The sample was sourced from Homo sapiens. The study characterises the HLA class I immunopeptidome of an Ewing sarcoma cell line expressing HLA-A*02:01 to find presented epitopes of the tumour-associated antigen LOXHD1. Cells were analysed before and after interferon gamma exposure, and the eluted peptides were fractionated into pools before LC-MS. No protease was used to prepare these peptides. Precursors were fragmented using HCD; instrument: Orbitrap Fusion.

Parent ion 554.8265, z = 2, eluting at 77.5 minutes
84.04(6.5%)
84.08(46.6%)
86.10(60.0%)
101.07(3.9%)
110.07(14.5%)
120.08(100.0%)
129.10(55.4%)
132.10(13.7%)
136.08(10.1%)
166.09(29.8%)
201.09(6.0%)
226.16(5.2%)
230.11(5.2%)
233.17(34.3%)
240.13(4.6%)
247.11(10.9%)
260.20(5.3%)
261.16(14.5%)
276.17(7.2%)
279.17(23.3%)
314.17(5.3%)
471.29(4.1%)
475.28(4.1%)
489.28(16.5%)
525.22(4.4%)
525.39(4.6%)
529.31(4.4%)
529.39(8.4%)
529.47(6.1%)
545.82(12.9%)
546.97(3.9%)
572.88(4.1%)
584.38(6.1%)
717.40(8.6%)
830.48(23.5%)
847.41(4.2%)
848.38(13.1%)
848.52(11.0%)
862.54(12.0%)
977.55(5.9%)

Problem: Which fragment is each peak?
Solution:
132.10	y1
279.17	y2
862.54	y7
247.11	b2
717.40	b6
830.48	b7
977.55	b8
489.28	b8++
261.16	y2-H2O
545.82	parent-H2O++
230.11	internal TQ
471.29	internal TQKL
84.04	Q-NH3 immonium
84.08	K-NH3 immonium
86.10	L/I immonium
101.07	Q immonium
120.08	F immonium

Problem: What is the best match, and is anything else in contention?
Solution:
1. VM(ox)TQKLLFL: 0.99